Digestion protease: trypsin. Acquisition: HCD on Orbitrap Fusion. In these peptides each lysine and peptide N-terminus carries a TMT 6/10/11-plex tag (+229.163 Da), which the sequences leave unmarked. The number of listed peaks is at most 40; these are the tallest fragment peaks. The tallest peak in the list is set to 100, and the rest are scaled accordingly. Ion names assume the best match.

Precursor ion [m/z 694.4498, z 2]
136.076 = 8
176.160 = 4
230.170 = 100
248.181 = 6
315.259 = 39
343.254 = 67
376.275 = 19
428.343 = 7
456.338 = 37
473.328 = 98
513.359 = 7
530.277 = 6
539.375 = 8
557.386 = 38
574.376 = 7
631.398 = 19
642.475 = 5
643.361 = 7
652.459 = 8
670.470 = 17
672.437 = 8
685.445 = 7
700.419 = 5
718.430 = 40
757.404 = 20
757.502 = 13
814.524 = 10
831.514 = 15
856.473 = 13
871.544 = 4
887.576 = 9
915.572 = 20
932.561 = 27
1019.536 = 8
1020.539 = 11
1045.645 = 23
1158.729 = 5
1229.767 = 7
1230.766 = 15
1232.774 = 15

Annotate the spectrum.
230.17 → tag ion
315.26 → a1+
343.25 → b1+
376.28 → y1+
428.34 → a2+
456.34 → b2+
473.33 → y2+
539.38 → b3-H2O+
557.39 → b3+
574.38 → y3+
631.40 → y4+
642.48 → a4+
652.46 → b4-H2O+
670.47 → b4+
685.45 → precursor-H2O++
700.42 → y5-H2O+
718.43 → y5+
757.50 → b5+
814.52 → b6+
831.51 → y6+
887.58 → a7+
915.57 → b7+
932.56 → y7+
1045.65 → y8+

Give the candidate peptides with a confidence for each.
IITISGTPK [near certain, 99%]

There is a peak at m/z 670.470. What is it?
That's b4+ at m/z 670.470, in other words the first 4 residues (IITI), charge 1+.

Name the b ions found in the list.
b1, b2, b3, b4, b5, b6 and b7.

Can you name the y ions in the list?
y1, y2, y3, y4, y5, y6, y7 and y8.